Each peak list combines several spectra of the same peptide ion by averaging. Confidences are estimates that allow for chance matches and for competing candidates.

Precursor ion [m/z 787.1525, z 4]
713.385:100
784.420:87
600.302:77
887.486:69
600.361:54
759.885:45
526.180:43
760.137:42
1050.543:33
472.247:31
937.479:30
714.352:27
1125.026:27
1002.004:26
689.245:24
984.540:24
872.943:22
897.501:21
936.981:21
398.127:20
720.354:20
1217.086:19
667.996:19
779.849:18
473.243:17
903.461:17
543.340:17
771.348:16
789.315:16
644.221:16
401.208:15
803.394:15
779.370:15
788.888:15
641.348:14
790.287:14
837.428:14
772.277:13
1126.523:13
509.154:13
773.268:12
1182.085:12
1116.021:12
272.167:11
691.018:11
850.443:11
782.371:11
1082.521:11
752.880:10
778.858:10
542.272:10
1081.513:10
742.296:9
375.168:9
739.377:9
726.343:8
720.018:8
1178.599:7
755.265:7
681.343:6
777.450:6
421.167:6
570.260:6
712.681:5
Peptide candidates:
- AAC[Carbamidomethyl]LLQLRPVDHEAVAQEC[Carbamidomethyl]SLALQAEPR, highly likely, 90%
Modifications: carbamidomethylation on C3 and carbamidomethylation on C19; Formula: C133H221N41O43S2; Intensity explained: 41%; Cleavages seen: 12 of 27; Order not fixed by the main ion series: A1-V15, P27-R28
Ions assigned:
713.385:100 <y6>
784.420:87 <y7>
600.302:77 <y5>
887.486:69 <?>
600.361:54 <?>
759.885:45 <?>
526.180:43 <?>
760.137:42 <?>
1050.543:33 <?>
472.247:31 <y4>
937.479:30 <b17++ isotope>
714.352:27 <?>
1125.026:27 <b20++>
1002.004:26 <?>
689.245:24 <?>
984.540:24 <y9>
872.943:22 <b16++>
897.501:21 <y8>
936.981:21 <b17++>
398.127:20 <?>
720.354:20 <?>
1217.086:19 <b22++>
667.996:19 <b18+++>
779.849:18 <?>
473.243:17 <y4 isotope>
903.461:17 <?>
543.340:17 <?>
771.348:16 <?>
789.315:16 <?>
644.221:16 <?>
401.208:15 <y3>
803.394:15 <?>
779.370:15 <?>
788.888:15 <?>
641.348:14 <?>
790.287:14 <?>
837.428:14 <b15++>
772.277:13 <?>
1126.523:13 <?>
509.154:13 <?>
773.268:12 <?>
1182.085:12 <?>
1116.021:12 <b20-H2O++>
272.167:11 <y2>
691.018:11 <?>
850.443:11 <?>
782.371:11 <?>
1082.521:11 <?>
752.880:10 <?>
778.858:10 <?>
542.272:10 <?>
1081.513:10 <b19++>
742.296:9 <?>
375.168:9 <?>
739.377:9 <?>
726.343:8 <?>
720.018:8 <?>
1178.599:7 <?>
755.265:7 <?>
681.343:6 <?>
777.450:6 <?>
421.167:6 <?>
570.260:6 <?>
712.681:5 <?>

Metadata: The sample was sourced from Zea mays. Which fragmentation method? CID.